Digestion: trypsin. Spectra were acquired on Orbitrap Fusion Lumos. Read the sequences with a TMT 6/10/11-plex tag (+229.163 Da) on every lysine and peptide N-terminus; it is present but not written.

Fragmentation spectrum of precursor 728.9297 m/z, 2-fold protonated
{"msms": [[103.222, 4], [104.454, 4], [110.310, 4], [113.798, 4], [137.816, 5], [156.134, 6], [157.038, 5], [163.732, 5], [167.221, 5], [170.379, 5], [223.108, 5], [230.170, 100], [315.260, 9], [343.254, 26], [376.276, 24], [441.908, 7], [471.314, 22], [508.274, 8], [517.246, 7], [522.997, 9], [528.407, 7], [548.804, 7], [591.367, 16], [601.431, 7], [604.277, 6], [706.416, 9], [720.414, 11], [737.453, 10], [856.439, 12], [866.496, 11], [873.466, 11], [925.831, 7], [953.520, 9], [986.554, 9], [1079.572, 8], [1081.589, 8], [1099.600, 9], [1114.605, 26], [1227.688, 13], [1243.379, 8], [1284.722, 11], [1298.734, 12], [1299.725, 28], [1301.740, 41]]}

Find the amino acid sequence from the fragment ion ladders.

The 2+ precursor at m/z 728.9297 corresponds to a neutral mass of 1455.845 Da.

The y-ion series, read from the C-terminus, with a start of 19.018 (water plus a proton):
y1 376.276: +357.258 = K(+229.16)
y3 591.367: +215.091 = maybe N + T, or Q + S; order not shown
y4 720.414: +129.047 = E
y5 873.466: +153.052 = H(+15.99)
y6 986.554: +113.088 = L/I
y7 1114.605: +128.051 = Q
MH+ exceeds the last y ion by 342.25, corresponding to L/I with the terminal +229.16

b ions in order from the N-terminus, measured from a proton (1.007):
b1 343.254: +342.247 = L/I with the terminal +229.16
b2 471.314: +128.060 = Q
b 737.453: +266.139 = a gap (residues unknown)
b 866.496: +129.043 = E
b 953.520: +87.024 = S
b 1081.589: +128.069 = Q
Interval from the last b ion to the full peptide (MH+ less H2O): 357.25 = K(+229.16)

The peptide assignment is LQLH[Oxidation]ESQK, for which the calculated mass is 1455.845 Da. These steps cannot tell L from I.

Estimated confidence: 0.90
Fragment matches: 230.170 (cleaved tag), 315.260 (a1), 343.254 (b1), 376.276 (y1), 471.314 (b2), 548.804 (y7-H2O++), 591.367 (y3), 720.414 (y4), 737.453 (b4), 856.439 (y5-NH3), 866.496 (b5), 873.466 (y5), 953.520 (b6), 986.554 (y6), 1081.589 (b7), 1114.605 (y7)